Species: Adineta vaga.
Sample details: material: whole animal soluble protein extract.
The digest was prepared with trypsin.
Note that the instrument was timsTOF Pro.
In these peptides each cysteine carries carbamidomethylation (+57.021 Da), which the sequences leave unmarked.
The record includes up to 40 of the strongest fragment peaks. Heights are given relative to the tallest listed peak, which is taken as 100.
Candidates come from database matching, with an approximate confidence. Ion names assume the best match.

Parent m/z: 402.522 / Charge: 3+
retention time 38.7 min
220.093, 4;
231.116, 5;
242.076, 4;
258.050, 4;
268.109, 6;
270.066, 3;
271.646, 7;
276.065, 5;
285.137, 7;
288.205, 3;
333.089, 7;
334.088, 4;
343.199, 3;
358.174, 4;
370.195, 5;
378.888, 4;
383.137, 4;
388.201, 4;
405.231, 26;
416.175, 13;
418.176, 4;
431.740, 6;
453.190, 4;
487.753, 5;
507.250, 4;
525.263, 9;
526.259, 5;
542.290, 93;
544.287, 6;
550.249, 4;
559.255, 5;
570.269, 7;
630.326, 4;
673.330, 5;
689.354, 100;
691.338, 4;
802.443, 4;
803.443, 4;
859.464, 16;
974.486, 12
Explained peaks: 405.231 [y3+ +MVR] | 542.290 [y4+ +H] | 271.646 [y4++] | 689.354 [y5+ +F] | 802.443 [y6+ +I] | 859.464 [y7+ +G] | 974.486 [y8+ +D] | 487.753 [y8++] | 388.201 [y3-NH3+] | 525.263 [y4-NH3+] | 559.255 [y9-NH3++] | 231.116 [internal-MV] | 276.065 [internal-CD] | 285.137 [internal-FH] | 333.089 [internal-CDG] | 416.175 [internal-FHM]
First choice: ACDGIFHMVR
Reliability: 0.99
Elemental formula: C51H80N16O14S2; Calculated monoisotopic mass: 1204.5481 Da; Intensity explained: 75%; Bond coverage: 6 of 9; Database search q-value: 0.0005; Precursor neutral mass: 1204.544 Da